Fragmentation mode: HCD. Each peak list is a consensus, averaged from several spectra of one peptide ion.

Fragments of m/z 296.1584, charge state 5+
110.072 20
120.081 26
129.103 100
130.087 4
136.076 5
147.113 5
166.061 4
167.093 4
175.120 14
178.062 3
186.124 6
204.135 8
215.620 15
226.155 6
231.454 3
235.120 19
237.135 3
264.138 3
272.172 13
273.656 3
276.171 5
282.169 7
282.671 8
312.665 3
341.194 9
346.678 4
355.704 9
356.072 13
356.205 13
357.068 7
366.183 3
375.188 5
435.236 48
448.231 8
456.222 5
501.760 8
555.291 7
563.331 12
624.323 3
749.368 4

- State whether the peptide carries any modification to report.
  Yes, the peptide is modified: oxidation on M7.

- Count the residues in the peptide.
  14 amino acid residues.

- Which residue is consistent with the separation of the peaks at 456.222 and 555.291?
  The separation is 99.069, consistent with valine (V) at residue mass 99.068.

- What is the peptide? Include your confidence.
  #1 APVVTIM(ox)GHVDHGK 99%

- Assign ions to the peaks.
  129.10 [y1-18], 110.07 [Imm-H], 341.19 [y3], 204.14 [y2], 555.29 [y5], 186.12 [y2-18], 147.11 [y1], 456.22 [y4], 375.19 [y7^2], 130.09 [y1-17], 346.68 [y6^2], 749.37 [y7], 366.18 [y7-18^2], 231.45 [y6^3]

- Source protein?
  Translation initiation factor IF-2 (infB, P0A705), residues 391 to 404.

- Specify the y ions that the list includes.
  y1, y2, y3, y4, y5, y6 and y7.

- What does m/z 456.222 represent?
  Assignment for m/z 456.222: y4, i.e. the last 4 residues (DHGK), charge 1+.